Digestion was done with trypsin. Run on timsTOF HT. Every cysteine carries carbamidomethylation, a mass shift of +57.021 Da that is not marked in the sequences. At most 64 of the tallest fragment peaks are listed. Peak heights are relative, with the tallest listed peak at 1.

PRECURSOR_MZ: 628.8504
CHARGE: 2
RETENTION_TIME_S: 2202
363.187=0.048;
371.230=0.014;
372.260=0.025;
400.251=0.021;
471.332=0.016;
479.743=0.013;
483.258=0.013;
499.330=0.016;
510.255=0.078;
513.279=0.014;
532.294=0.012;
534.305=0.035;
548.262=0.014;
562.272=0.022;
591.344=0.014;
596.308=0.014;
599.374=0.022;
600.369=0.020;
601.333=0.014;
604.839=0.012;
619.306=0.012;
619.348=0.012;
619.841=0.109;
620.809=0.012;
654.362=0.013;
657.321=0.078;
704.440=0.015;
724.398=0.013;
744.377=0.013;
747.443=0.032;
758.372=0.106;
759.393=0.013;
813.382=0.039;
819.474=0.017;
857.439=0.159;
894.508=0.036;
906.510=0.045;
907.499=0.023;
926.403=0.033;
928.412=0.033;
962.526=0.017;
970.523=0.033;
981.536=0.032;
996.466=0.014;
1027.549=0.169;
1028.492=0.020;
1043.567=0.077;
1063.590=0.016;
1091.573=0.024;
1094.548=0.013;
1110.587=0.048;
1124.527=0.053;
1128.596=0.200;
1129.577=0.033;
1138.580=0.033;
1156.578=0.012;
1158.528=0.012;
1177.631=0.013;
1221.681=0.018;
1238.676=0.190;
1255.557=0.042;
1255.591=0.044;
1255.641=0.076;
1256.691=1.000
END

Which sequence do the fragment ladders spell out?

The 2+ precursor at m/z 628.8504 corresponds to a neutral mass of 1255.686 Da.

y series, reading in from the C-terminus, initial value water plus a proton (19.018):
y ion 363.187: +344.169 = an open gap
y ion 510.255: +147.068 = F
y ion 657.321: +147.066 = F
y ion 758.372: +101.051 = T
y ion 857.439: +99.067 = V
y ion 970.523: +113.084 = L/I
y ion 1027.549: +57.026 = G
y ion 1128.596: +101.047 = T
From the last y ion to the whole peptide (MH+): 128.10 = K

b series, N-terminal end first, starting from the mass of a proton (1.007):
b ion 400.251: +399.244 = an open gap
b ion 499.330: +99.079 = V
b ion 600.369: +101.039 = T
b ion 747.443: +147.074 = F
b ion 894.508: +147.065 = F
b ion 981.536: +87.028 = S
b ion 1110.587: +129.051 = E
Delta mass, final b ion to full peptide (MH+ minus water): 128.10 = K

The matched peptide is KTGIVTFFSEK, calculated mass 1255.681 Da. Note that the steps do not separate L from I.

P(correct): 99%
Ions assigned: y3 (363.19) | int TGIV (371.23) | a4 (372.26) | b4 (400.25) | a5 (471.33) | b5 (499.33) | y4 (510.26) | b6 (600.37) | precursor-H2O 2+ (619.84) | y5 (657.32) | b7 (747.44) | y6 (758.37) | y7 (857.44) | b8 (894.51) | y8 (970.52) | b9 (981.54) | y9 (1027.55) | b10 (1110.59) | y10 (1128.60) | precursor (1256.69)